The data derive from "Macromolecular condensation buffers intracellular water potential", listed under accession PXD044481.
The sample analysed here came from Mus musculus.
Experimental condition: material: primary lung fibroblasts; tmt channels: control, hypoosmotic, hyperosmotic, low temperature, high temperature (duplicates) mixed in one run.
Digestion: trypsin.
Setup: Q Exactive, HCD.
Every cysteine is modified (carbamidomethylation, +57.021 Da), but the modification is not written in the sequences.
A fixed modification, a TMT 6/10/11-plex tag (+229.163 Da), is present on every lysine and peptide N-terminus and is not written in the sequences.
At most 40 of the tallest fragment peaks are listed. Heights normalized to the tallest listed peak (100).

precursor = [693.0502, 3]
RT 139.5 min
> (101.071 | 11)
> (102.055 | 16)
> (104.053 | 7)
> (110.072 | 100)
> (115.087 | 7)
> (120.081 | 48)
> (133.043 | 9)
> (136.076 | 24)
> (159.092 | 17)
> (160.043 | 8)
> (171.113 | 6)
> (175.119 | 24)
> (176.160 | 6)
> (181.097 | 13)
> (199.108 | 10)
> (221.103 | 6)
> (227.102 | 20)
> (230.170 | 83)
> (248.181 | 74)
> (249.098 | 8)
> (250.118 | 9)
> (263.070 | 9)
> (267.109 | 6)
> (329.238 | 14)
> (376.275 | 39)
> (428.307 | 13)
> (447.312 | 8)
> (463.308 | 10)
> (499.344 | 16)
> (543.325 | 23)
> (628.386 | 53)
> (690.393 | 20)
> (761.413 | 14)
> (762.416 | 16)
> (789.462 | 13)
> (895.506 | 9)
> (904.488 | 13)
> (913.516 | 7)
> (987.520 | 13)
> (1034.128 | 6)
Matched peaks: 102.055 -> E immonium, 104.053 -> M immonium, 120.081 -> F immonium, 175.119 -> y(1)+, 230.170 -> tag ion, 329.238 -> b(1)+, 428.307 -> b(2)+, 499.344 -> b(3)+, 543.325 -> y(5)+, 628.386 -> b(4)+, 690.393 -> y(6)+, 789.462 -> y(7)+, 895.506 -> b(7)-H2O+, 904.488 -> y(8)+, 913.516 -> b(7)+, 987.520 -> y(9)-CH4SO+
Candidate peptides: {"VVAEPTSLM(+15.99)DVFPTVAR": 0.90}
Monoisotopic mass: 2076.1128 Da; Share of listed intensity explained: 46%; Cleavages seen: 10 of 16; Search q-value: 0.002; Source protein: Steryl-sulfatase (Sts, P50427); Position in protein: 401-417; Species: Mus musculus; Neutral mass: 2076.129 Da; Stretches of unproven order: P5-S7, L8-M9, P13-A16